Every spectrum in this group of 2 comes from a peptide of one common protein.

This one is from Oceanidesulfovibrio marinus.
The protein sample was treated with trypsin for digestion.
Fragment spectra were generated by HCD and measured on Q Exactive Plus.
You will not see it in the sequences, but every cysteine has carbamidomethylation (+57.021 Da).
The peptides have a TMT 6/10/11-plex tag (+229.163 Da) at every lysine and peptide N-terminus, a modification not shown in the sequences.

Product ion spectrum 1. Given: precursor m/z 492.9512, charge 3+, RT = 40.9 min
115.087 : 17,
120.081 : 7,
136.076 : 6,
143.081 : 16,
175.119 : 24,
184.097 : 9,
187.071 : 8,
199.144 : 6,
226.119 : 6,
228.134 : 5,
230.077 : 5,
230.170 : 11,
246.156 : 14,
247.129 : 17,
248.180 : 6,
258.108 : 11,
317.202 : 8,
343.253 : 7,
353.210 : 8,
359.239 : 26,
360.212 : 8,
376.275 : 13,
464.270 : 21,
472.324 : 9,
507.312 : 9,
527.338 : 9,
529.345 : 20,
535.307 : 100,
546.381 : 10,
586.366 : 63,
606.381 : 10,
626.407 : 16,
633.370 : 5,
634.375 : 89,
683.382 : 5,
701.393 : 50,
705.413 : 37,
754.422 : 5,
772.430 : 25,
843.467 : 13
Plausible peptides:
1. SFAVAADGGLLAR [confident]
Labelled peaks:
- 115.087: int(AA-CO)
- 120.081: imm. F
- 143.081: int(AA)
- 175.119: y1
- 187.071: int(AD)
- 228.134: int(GGL)
- 230.077: int(DGG)
- 230.170: tag ion
- 246.156: y2
- 258.108: int(AAD)
- 317.202: b1
- 359.239: y3
- 464.270: b2
- 472.324: y4
- 507.312: a3
- 529.345: y5
- 535.307: b3
- 586.366: y6
- 606.381: a4
- 634.375: b4
- 683.382: y7-H2O
- 701.393: y7
- 705.413: b5
- 754.422: y8-H2O
- 772.430: y8
- 843.467: y9

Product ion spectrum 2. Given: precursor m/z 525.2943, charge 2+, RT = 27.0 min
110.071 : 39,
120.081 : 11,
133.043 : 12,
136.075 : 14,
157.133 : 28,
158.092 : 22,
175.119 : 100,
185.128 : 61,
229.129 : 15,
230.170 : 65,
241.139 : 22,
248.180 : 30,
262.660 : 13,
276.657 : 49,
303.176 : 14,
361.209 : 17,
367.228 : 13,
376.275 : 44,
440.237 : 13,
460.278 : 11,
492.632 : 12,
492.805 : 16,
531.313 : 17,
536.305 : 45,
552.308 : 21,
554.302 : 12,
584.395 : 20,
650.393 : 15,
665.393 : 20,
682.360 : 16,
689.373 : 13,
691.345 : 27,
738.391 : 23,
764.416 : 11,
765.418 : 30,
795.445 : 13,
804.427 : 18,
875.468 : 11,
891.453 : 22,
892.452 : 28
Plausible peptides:
1. MVACLAR [confident]
Labelled peaks:
- 133.043: imm. C(cam)
- 158.092: y1-NH3
- 175.119: y1
- 229.129: y2-NH3
- 230.170: tag ion
- 361.209: b1
- 460.278: b2
- 531.313: b3
- 689.373: y6
- 691.345: b4
- 804.427: b5
- 875.468: b6

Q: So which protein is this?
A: Glutamine-dependent NAD(+) synthetase (nadE, A0A6P1ZIT3).

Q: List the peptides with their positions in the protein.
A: MVACLAR (199-205), SFAVAADGGLLAR (229-241).

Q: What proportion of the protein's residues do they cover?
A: The covered part amounts to 20 of 551 residues (4%).